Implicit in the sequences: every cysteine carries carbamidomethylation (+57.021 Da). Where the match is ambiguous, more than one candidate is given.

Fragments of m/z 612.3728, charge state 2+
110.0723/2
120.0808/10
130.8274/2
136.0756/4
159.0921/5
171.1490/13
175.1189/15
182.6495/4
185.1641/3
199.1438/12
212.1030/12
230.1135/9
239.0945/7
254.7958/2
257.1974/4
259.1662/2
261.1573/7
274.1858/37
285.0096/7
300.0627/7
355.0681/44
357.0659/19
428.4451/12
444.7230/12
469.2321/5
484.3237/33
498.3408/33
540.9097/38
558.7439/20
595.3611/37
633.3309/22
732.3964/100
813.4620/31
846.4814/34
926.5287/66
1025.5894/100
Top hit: VVVLDVDLPVR, 99%
PTMs: none
Precursor mass error: +2.1 ppm
Share of listed intensity explained: 36%
Cleavages seen: 5 of 10
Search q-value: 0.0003
Species: Chlamydomonas reinhardtii
Precursor neutral mass: 1222.731 Da
Stretches of unproven order: L4-D7, L8-P9
Explained peaks:
110.0723/2 n/a
120.0808/10 n/a
130.8274/2 n/a
136.0756/4 n/a
159.0921/5 n/a
171.1490/13 a2
175.1189/15 y1
182.6495/4 n/a
185.1641/3 n/a
199.1438/12 b2
212.1030/12 n/a
230.1135/9 n/a
239.0945/7 n/a
254.7958/2 n/a
257.1974/4 n/a
259.1662/2 n/a
261.1573/7 n/a
274.1858/37 y2
285.0096/7 n/a
300.0627/7 n/a
355.0681/44 n/a
357.0659/19 n/a
428.4451/12 n/a
444.7230/12 n/a
469.2321/5 n/a
484.3237/33 y4
498.3408/33 n/a
540.9097/38 n/a
558.7439/20 n/a
595.3611/37 n/a
633.3309/22 n/a
732.3964/100 n/a
813.4620/31 n/a
846.4814/34 n/a
926.5287/66 y8
1025.5894/100 y9

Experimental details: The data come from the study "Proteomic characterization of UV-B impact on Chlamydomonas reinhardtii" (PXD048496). Sample from Chlamydomonas reinhardtii. Recorded for this sample: material: cells, membrane-enriched pellet; treatment: UV-B; time: 16 h; medium: High Salt Medium. Enzyme: trypsin. Which instrument? Q Exactive HF.